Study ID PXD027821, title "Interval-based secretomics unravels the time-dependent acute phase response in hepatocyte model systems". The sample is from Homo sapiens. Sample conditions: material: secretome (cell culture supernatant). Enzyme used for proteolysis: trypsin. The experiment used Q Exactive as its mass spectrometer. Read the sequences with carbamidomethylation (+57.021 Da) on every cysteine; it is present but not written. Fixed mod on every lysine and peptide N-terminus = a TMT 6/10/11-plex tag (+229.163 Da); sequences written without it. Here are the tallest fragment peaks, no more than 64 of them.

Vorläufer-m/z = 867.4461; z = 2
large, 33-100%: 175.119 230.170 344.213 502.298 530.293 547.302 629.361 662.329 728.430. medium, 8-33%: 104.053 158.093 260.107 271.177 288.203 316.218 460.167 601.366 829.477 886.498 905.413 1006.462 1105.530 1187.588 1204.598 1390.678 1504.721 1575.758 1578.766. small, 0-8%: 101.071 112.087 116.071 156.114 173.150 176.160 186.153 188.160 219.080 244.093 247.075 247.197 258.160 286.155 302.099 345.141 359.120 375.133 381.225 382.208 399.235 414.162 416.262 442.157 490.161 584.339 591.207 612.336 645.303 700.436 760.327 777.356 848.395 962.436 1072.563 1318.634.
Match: NWVVTGADDMQIR (0.99)
Elemental formula: C72[13C]4H121N20[15N]O23S | Precursor mass error: +0.4 ppm | Matched intensity: 89% | Bond coverage: 12 of 12 | Protein match: Coatomer subunit beta' (COPB2, P35606) | Residues: 70-82 | Taxon: Homo sapiens | Observed mass: 1732.878 Da | Stretches of unproven order: none
Peaks accounted for:
b1: 344.213
y4: 547.302
b2: 530.293
intact tag: 230.170
b3: 629.361
y5: 662.329
a2: 502.298
y1: 175.119
b4: 728.430
y10: 1105.530
a1: 316.218
b9: 1187.588
y9: 1006.462
y11: 1204.598
a3: 601.366
internal MQ: 260.107
y8: 905.413
y1-NH3: 158.093
b5: 829.477
y2-NH3: 271.177
y12: 1390.678
imm(M): 104.053
b6: 886.498
y2: 288.203
internal DMQ: 375.133
imm(Q): 101.071
internal TGAD: 345.141
b8: 1072.563
internal GADD: 359.120
y3: 416.262
y3-NH3: 399.235
internal WV: 286.155
internal WV-CO: 258.160
internal DDMQ: 490.161
internal ADD: 302.099
y5-NH3: 645.303
y6: 777.356
a4: 700.436
b3-NH3: 612.336
b10: 1318.634
y6-NH3: 760.327
imm(R-NH3): 112.087
internal DM-CO: 219.080
internal GAD: 244.093
internal DM: 247.075
y7: 848.395